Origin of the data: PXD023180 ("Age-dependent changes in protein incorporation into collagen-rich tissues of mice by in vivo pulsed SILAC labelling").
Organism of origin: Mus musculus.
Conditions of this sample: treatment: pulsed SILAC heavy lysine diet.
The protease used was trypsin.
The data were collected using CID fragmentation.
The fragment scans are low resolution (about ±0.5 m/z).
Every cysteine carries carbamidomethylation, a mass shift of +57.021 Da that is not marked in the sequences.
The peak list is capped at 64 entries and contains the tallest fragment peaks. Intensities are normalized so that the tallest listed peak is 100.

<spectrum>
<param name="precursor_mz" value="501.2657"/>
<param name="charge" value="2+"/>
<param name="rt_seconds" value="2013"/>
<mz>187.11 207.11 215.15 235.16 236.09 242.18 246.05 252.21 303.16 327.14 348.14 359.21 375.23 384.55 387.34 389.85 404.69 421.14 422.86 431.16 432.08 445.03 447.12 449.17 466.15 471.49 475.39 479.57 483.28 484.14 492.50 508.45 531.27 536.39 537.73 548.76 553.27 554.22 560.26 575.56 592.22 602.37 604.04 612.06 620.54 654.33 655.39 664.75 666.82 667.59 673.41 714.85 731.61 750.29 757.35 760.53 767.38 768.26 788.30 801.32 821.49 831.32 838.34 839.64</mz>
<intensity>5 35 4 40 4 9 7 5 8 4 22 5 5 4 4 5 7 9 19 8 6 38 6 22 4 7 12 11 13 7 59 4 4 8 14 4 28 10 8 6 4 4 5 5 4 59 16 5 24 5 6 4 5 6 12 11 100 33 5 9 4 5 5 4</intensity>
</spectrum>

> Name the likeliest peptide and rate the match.
YALTGDEVK[Label:13C(6)] (0.99)

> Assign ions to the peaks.
252.21 y2, 553.27 y5, 654.33 y6, 767.38 y7, 838.34 y8, 235.16 b2, 348.14 b3, 449.17 b4, 750.29 b7, 431.16 b4-H2O, 831.32 b8-H2O, 207.11 a2, 492.50 precursor-H2O²⁺, 554.22 y5 isotope, 655.39 y6 isotope, 768.26 y7 isotope

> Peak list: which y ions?
y2, y5, y6, y7 and y8.

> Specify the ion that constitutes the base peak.
It is y7 at m/z 767.38: the last 7 residues (LTGDEVK), charge 1+.

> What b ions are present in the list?
b2, b3, b4 and b7.

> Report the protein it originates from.
Small ribosomal subunit protein eS4 (Rps4x, P62702), residues 54 to 62; the same sequence is also encoded elsewhere (other genes: 1).